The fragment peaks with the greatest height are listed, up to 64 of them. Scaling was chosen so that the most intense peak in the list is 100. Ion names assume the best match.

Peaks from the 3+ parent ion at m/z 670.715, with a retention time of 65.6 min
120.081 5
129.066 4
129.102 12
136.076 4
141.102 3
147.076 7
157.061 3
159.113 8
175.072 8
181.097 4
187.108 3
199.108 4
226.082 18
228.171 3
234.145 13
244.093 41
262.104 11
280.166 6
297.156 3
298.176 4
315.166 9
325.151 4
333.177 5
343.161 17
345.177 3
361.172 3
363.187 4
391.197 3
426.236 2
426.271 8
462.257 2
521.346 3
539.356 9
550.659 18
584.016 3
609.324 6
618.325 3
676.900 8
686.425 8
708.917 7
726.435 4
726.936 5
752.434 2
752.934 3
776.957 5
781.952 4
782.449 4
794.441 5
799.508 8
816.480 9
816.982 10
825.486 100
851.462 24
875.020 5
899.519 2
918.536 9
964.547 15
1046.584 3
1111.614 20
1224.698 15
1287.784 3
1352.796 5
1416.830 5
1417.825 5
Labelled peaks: 234.145 is y2; 363.187 is y3; 462.257 is y4; 609.324 is y5; 794.441 is y7; 851.462 is y8; 426.236 is y8(2+); 964.547 is y9; 1111.614 is y10; 1224.698 is y11; 1352.796 is y12; 676.900 is y12(2+); 726.435 is y13(2+); 776.957 is y14(2+); 825.486 is y15(2+); 875.020 is y16(2+); 918.536 is y17(2+); 175.072 is b2; 262.104 is b3; 361.172 is b4; 899.519 is b9; 1046.584 is b10; 129.102 is y1-H2O; 345.177 is y3-H2O; 816.480 is y15-H2O(2+); 157.061 is b2-H2O; 244.093 is b3-H2O; 343.161 is b4-H2O; 147.076 is a2; 333.177 is a4; 159.113 is int(SV-CO); 181.097 is int(PT-H2O); 187.108 is int(SV); 199.108 is int(PT); 228.171 is int(VK); 280.166 is int(VPT-H2O); 298.176 is int(VPT); 426.271 is int(PTVK); 539.356 is int(PTVKL); 686.425 is int(PTVKLF); 120.081 is imm F; 726.936 is y13(2+)+i; 816.982 is y15-H2O(2+)+i
Matches: {"SSSVPTVKLFIGGKFVESK": 0.99}
Elemental formula: C93H152N22O27
Calculated monoisotopic mass: 2009.1197 Da
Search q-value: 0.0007
Protein match: Methylmalonate-semialdehyde/malonate-semialdehyde dehydrogenase [acylating], mitochondrial (ALDH6A1, Q02252)
Species: Homo sapiens
Measured neutral mass: 2009.123 Da

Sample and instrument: The analysed material came from Homo sapiens. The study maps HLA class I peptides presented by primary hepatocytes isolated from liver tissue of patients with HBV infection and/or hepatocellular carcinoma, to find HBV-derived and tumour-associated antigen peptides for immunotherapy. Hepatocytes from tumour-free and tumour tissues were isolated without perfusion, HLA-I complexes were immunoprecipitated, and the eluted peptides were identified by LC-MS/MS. Conditions of this sample: extract: HLA-I bound peptides (immunoprecipitation). Data were acquired on peptides that had not been treated with a protease. The fragmentation method was HCD, and the measurements were made on Orbitrap Fusion Lumos.